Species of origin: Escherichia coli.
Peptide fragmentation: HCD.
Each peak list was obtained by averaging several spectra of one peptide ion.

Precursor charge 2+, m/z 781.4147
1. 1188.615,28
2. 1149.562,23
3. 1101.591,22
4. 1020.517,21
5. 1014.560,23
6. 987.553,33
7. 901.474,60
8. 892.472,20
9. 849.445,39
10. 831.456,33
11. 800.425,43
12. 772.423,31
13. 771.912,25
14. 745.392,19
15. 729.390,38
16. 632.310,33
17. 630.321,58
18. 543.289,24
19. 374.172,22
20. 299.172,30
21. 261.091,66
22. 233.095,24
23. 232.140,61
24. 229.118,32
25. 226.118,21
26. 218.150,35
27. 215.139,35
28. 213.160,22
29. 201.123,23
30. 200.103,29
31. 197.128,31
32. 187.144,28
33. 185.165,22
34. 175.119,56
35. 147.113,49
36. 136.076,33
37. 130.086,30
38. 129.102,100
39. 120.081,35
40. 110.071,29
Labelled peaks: 147.113 = y1 +K, 218.150 = y2 +A, 849.445 = y9, 229.118 = b2 +LD, 129.102 = y1-H2O, 130.086 = y1-NH3, 831.456 = y9-H2O, 201.123 = a2, 772.423 = precursor-H2O^2+, 120.081 = immonium F
Candidates:
1. LDELNKGGDFAALAK [0.90]
Formula: C69H112N18O23; Calculated monoisotopic mass: 1560.8148 Da; Bond coverage: 4 of 14; From protein: Periplasmic chaperone PpiD (ppiD, P0ADY1); Residues: 286-300; Protein's organism: Escherichia coli